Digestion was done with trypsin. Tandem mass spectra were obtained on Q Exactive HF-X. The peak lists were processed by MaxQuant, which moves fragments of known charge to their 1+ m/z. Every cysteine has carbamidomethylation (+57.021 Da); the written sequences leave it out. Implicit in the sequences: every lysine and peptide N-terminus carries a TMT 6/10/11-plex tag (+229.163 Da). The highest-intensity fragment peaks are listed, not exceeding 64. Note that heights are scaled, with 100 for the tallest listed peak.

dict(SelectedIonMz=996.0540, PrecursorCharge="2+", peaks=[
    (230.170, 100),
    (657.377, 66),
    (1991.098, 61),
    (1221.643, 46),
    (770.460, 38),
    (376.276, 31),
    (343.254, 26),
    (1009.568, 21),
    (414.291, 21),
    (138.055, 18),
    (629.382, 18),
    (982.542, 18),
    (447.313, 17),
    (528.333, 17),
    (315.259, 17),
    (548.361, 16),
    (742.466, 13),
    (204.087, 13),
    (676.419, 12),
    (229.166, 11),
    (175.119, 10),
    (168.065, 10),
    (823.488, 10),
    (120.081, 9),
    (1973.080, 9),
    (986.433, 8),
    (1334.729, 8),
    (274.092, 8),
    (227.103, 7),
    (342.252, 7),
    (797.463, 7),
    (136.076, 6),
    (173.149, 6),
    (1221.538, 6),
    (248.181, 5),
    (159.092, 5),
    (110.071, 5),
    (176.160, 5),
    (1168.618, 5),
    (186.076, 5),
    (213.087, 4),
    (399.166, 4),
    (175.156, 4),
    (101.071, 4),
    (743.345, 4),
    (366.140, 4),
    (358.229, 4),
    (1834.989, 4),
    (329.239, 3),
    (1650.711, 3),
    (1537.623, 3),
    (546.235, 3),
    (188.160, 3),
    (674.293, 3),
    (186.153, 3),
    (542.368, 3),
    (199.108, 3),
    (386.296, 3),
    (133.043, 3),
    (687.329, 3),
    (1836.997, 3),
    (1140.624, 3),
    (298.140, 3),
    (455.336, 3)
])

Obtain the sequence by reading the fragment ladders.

The precursor appears at m/z 996.0540 with charge 2+; its neutral mass is 1990.093 Da.

From a start of water plus a proton (19.018), the y ions read from the C-terminal end:
y1 376.276: +357.258 = K(+229.16)
y2 447.313: +71.037 = A
y3 548.361: +101.048 = T
y4 676.419: +128.058 = Q
y5 823.488: +147.069 = F
y6 1009.568: +186.080 = W
y8 1221.643: +212.075 = a gap that may be D + P (this step gives no order)
y9 1334.729: +113.086 = L/I
Gap between the last y ion and the whole peptide (MH+): 656.37 = a gap (residues unknown)

b series, N-terminal residue first, counted from a proton (1.007):
b1 343.254: +342.247 = L/I with the terminal +229.16
b2 414.291: +71.037 = A
b3 528.333: +114.042 = N
b4 657.377: +129.044 = E
b5 770.460: +113.083 = L/I
b7 982.542: +212.082 = a gap that may be D + P (this step gives no order)
b8 1168.618: +186.076 = W

So far the sequence reads LANEL[gap 212.082]WFQTAK, with masses in place of the unread parts. Mass does not tell L from I, so L stands for either.

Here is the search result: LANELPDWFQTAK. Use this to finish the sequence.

212.082 = PD (calculated 212.080)
Calculated mass 1990.093 Da; observed 1990.093 Da.

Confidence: 0.99
What each peak is: 376.28 y1, 447.31 y2, 548.36 y3, 676.42 y4, 823.49 y5, 1009.57 y6, 1221.64 y8, 1334.73 y9, 343.25 b1, 414.29 b2, 528.33 b3, 657.38 b4, 770.46 b5, 982.54 b7, 1168.62 b8, 315.26 a1, 386.30 a2, 629.38 a4, 742.47 a5, 1140.62 a8, 1991.10 precursor, 213.09 internal-PD, 399.17 internal-PDW, 546.24 internal-PDWF, 674.29 internal-PDWFQ, 101.07 imm. Q, 120.08 imm. F, 159.09 imm. W, 230.17 tag ion